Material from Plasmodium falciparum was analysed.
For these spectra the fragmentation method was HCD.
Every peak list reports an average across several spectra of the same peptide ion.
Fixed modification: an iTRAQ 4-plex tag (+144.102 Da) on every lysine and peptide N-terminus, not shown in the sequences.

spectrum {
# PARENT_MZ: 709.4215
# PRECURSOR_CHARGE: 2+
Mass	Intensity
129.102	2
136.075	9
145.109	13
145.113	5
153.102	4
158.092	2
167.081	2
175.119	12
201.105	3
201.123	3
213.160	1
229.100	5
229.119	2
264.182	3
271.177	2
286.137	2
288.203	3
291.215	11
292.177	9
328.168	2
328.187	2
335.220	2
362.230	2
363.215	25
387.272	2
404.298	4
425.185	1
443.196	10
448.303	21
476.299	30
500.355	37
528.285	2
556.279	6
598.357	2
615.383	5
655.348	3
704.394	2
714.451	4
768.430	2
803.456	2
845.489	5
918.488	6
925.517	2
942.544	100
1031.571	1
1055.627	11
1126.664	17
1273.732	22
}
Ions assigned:
  175.119 y1
  288.203 y2
  387.272 y3
  500.355 y4
  615.383 y5
  714.451 y6
  845.489 y7
  942.544 y8
  1055.627 y9
  1126.664 y10
  292.177 b1
  363.215 b2
  476.299 b3
  704.394 b5
  803.456 b6
  918.488 b7
  1031.571 b8
  158.092 y1-NH3
  271.177 y2-NH3
  598.357 y5-NH3
  925.517 y8-NH3
  264.182 a1
  335.220 a2
  448.303 a3
  201.105 int. PM-CO
  201.123 int. DI-CO
  213.160 int. IV
  229.100 int. PM
  229.119 int. DI
  328.168 int. PMV
  328.187 int. VDI
  443.196 int. PMVD
  556.279 int. PMVDI
  655.348 int. PMVDIV
  145.109 cleaved tag
Hits:
1) FALPMVDIVLR | 99%
Molecular formula: C64[13C]3H112N15[15N]O15S; Calculated mass: 1416.8285 Da